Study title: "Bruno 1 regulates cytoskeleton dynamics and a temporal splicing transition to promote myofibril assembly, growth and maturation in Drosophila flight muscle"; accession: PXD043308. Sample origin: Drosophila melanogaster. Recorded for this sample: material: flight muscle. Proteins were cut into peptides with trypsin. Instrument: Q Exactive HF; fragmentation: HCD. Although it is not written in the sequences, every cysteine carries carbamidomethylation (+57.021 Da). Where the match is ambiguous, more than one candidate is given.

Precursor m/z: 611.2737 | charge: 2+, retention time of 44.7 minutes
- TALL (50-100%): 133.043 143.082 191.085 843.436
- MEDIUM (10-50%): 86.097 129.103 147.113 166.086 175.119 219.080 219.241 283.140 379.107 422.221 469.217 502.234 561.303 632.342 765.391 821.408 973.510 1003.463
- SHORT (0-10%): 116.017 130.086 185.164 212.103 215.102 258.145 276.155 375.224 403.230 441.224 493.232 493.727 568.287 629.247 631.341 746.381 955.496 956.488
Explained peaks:
147.113  y1
276.155  y2
375.224  y3
561.303  y4
632.342  y5
746.381  y6
843.436  y7
422.221  y7 2+
1003.463  y8
502.234  y8 2+
219.080  b2
379.107  b3
129.103  y1-H2O
130.086  y1-NH3
258.145  y2-H2O
493.232  y8-H2O 2+
493.727  y8-NH3 2+
191.085  a2
212.103  int. PN
283.140  int. PNA
469.217  int. PNAW
568.287  int. PNAWV
133.043  imm C(cam)
Call: SMCPNAWVEK
P(correct): 0.99
PTMs: only the fixed ones
Elemental formula: C52H80N14O16S2
Calculated mass: 1220.5318 Da
Precursor mass error: +0.8 ppm
Bond coverage: 8 of 9
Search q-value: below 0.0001
Neutral mass: 1220.533 Da
Residues the ladder does not order: S1-M2